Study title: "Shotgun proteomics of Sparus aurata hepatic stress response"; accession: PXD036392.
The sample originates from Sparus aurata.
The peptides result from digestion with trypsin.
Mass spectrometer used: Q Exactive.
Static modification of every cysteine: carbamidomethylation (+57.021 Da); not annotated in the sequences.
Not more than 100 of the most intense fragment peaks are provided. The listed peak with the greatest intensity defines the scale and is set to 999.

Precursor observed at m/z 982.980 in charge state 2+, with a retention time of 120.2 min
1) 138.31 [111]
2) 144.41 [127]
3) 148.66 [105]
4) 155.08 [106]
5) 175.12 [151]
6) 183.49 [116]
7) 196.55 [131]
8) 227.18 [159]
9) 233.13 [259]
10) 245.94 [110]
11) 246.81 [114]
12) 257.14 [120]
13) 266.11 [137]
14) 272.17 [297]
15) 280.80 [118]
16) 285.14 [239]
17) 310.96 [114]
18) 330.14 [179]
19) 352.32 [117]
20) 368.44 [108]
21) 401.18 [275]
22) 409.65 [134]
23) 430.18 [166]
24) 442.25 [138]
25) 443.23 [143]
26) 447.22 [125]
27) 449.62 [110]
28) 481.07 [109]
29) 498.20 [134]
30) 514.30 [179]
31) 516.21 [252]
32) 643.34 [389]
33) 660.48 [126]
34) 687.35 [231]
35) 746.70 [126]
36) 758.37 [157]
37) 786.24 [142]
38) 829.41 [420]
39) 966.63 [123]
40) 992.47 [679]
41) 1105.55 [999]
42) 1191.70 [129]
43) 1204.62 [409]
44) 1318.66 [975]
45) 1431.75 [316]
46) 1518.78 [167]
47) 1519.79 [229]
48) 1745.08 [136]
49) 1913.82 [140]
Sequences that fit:
* EGPYSINVLYADEEIPR (prob. 0.99)
Monoisotopic mass: 1963.9527 Da | Backbone bonds with an ion: 12 of 16 | Source protein: Filamin A (flna, A0A671TIY6) | Residues: 1508-1524 | Organism: Sparus aurata | Neutral mass: 1963.945 Da | Residues the ladder does not order: E1-Y4, E14-I15
Peaks accounted for: 155.08 (internal-GP) | 175.12 (y1) | 266.11 (b3-H2O) | 272.17 (y2) | 514.30 (y4) | 516.21 (b5-H2O) | 643.34 (y5) | 758.37 (y6) | 829.41 (y7) | 992.47 (y8) | 1105.55 (y9) | 1204.62 (y10) | 1318.66 (y11) | 1431.75 (y12) | 1518.78 (y13) | 1519.79 (y13 iso1)